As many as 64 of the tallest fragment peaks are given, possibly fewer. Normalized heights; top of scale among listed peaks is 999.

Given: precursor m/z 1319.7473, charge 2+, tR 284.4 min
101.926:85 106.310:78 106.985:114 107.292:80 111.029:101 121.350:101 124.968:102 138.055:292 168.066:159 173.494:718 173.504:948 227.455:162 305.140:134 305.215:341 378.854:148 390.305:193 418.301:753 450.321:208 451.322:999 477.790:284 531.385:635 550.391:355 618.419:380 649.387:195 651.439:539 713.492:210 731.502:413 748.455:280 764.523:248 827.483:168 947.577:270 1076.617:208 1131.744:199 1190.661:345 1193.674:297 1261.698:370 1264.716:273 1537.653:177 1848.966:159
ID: (tmtpro)-LISLTDENALAGNEELTVK(tmtpro)
Estimated confidence: near certain
Precursor mass error: +3.0 ppm | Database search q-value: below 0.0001 | Source protein: Endoplasmin (Hsp90b1, P08113) | Location: 117-135 | Organism: Mus musculus | Neutral mass: 2637.480 Da | Residues whose order the peaks leave open: T5-D6, G12-E15
Assignments:
451.322: y1
550.391: y2
651.439: y3
764.523: y4
1193.674: y8
1264.716: y9
418.301: b1
531.385: b2
618.419: b3
731.502: b4
947.577: b6
1076.617: b7
1190.661: b8
1261.698: b9
713.492: b4-H2O
390.305: a1
305.215: intact tag

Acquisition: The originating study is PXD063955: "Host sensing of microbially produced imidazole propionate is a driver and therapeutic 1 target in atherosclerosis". The origin of the sample is Mus musculus. Enzyme used for proteolysis: trypsin. The instrument in this experiment was Orbitrap Fusion; ions were fragmented by HCD.